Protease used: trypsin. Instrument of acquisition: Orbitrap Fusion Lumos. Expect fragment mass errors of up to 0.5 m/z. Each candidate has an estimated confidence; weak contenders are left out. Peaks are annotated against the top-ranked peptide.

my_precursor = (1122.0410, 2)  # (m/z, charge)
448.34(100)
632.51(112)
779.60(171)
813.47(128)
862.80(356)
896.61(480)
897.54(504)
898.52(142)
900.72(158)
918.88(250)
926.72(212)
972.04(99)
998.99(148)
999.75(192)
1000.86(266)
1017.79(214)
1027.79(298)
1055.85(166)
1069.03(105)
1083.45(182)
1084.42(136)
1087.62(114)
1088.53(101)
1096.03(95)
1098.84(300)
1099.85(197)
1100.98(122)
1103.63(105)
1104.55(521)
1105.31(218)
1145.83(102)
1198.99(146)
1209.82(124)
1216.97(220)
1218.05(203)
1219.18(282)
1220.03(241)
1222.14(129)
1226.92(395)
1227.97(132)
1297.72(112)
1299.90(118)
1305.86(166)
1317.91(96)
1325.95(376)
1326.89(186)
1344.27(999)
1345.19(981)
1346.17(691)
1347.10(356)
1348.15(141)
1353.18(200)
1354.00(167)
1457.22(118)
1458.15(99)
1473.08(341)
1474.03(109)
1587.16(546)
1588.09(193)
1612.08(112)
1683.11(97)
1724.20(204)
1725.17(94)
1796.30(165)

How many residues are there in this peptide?
Number of residues: 19.

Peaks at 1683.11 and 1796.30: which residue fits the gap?
It works out to 113.19, which fits leucine or isoleucine (L/I) (residue mass 113.08).

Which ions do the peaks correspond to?
y14 = 1587.16; y11 = 1226.92; y12 = 1325.95; y15²⁺ = 862.80; y13 = 1473.08; y10 = 1098.84; y9 = 1027.79; y17²⁺ or b8-NH3 = 1000.86; b10 = 1216.97; b8 = 1017.79; y8 = 926.72; y15 = 1724.20; b10 isotope = 1218.05; y10 isotope = 1099.85; y14 isotope = 1588.09; b8-H2O = 999.75; y12 isotope = 1326.89; y7 = 779.60; b15 = 1796.30; b7-H2O = 900.72; y11 isotope = 1227.97; y11-NH3 = 1209.82; b11-H2O = 1299.90; b13 = 1612.08; y6 = 632.51; y13 isotope = 1474.03; b9 = 1145.83; b14 = 1683.11; b11 = 1317.91; y15 isotope = 1725.17

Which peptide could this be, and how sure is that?
ENYLHNFVQATFFALGEDK
Probability correct: 99%

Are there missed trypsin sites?
No, none.

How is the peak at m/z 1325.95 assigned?
Identity of m/z 1325.95: y12 - the last 12 residues (VQATFFALGEDK), charge 1+.

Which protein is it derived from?
phosphoglucomutase (alpha-D-glucose-1,6-bisphosphate-dependent) (SELMODRAFT_270074, D8TDK3), residues 34 to 52 (not unique: other genes encoding it, 1).